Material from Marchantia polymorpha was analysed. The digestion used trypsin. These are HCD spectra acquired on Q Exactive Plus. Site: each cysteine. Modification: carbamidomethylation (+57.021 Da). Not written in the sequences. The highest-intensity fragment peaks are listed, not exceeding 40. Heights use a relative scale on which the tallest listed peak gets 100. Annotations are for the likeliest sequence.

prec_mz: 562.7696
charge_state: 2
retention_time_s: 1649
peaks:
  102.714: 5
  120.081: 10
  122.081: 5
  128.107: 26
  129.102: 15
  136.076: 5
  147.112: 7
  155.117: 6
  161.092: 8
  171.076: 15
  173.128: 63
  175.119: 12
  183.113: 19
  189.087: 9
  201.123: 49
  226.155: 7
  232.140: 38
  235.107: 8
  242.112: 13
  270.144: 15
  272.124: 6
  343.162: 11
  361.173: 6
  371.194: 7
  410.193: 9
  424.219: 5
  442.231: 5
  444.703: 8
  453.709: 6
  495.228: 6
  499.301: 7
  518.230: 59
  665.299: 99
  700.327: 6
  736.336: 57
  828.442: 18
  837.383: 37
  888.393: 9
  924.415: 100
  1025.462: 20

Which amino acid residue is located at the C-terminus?
Arginine [R].

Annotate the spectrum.
175.119 -> y1; 232.140 -> y2; 518.230 -> y5; 665.299 -> y6; 736.336 -> y7; 837.383 -> y8; 924.415 -> y9; 1025.462 -> y10; 201.123 -> b2; 410.193 -> y8-H2O++; 453.709 -> y9-H2O++; 183.113 -> b2-H2O; 270.144 -> b3-H2O; 371.194 -> b4-H2O; 442.231 -> b5-H2O; 173.128 -> a2; 161.092 -> int(TS-CO); 171.076 -> int(TS-H2O); 189.087 -> int(TS); 361.173 -> int(TSTA); 120.081 -> immonium F

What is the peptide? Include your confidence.
VTSTAFGNDGR
P(correct): 99%

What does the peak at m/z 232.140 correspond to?
Ion y2 is the peak at m/z 232.140: the last 2 residues (GR), charge 1+.

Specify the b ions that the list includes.
b2.